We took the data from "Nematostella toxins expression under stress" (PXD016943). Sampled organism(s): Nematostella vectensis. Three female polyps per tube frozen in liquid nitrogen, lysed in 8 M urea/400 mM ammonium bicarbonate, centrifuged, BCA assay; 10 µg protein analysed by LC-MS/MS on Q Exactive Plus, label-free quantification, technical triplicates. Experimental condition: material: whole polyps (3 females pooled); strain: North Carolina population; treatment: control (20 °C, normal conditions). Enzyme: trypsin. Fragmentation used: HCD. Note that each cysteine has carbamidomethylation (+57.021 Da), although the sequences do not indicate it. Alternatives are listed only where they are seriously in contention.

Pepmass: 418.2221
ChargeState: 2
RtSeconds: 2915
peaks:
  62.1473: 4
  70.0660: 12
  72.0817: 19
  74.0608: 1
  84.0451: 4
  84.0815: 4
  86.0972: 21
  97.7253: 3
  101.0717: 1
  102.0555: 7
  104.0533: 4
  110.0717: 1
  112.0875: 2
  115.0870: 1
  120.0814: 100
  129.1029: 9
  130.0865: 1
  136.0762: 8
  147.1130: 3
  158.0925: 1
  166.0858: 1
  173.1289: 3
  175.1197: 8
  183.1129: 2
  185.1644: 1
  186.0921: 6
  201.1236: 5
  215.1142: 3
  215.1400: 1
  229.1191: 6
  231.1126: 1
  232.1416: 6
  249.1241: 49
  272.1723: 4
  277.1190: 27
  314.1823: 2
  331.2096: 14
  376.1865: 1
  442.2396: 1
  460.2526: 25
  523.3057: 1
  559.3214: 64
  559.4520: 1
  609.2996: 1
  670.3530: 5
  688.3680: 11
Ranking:
#1 FEVEVGR: 99%
Modified residues: none; Chemical formula: C37H58N10O12; Intensity explained: 79%; Cleavages seen: 6 of 6; Protein: Uncharacterized protein (NEMVEDRAFT_v1g70038, A7S7J2); Residues the ladder does not order: none
Marked peaks: 120.08: immonium F; 559.32: y5; 249.12: a2; 277.12: b2; 460.25: y4; 72.08: immonium V; 331.21: y3; 688.37: y6; 175.12: y1; 102.06: immonium E; 232.14: y2; 229.12: EV internal; 670.35: y6-H2O; 201.12: EV-CO internal; 84.05: immonium E-H2O; 215.11: y2-NH3; 314.18: y3-NH3; 112.09: immonium R-NH3; 442.24: y4-H2O; 376.19: b3; 158.09: y1-NH3